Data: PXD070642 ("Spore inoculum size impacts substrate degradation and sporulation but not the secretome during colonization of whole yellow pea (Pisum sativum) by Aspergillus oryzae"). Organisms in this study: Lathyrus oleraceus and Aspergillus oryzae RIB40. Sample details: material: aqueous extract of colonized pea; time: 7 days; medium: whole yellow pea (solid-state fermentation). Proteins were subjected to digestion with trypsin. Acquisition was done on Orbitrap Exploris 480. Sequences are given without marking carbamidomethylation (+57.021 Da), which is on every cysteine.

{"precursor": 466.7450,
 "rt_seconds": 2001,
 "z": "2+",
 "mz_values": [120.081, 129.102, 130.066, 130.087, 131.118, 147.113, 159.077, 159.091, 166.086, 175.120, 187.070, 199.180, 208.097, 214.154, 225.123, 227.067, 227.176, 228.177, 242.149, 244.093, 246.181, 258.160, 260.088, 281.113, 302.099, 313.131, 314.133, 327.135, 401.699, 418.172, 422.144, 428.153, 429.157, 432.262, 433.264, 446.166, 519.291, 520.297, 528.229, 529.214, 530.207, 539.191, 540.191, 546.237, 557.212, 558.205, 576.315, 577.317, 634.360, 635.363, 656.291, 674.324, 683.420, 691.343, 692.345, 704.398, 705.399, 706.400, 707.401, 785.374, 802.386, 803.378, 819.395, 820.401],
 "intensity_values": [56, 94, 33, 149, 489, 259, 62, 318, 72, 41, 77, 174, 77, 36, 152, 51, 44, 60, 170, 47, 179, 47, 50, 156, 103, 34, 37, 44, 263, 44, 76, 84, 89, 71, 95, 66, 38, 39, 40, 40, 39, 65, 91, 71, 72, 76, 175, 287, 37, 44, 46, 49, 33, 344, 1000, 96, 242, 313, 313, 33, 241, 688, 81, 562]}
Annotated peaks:
147.113,y1
246.181,y2
432.262,y3
519.291,y4
576.315,y5
691.343,y6
819.395,y7
242.149,b2
129.102,y1-18
130.087,y1-17
674.324,y6-17
802.386,y7-17
225.123,b2-17
214.154,a2
260.088,internal-DGS
446.166,internal-DGSW
159.091,imm(W)
Suggested sequence: IQDGSWVK
Match confidence: firm, 99%
Chemical formula: C42H65N11O13
Calculated mass: 931.4763 Da
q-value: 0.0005
Species: Aspergillus oryzae
Neutral mass: 931.475 Da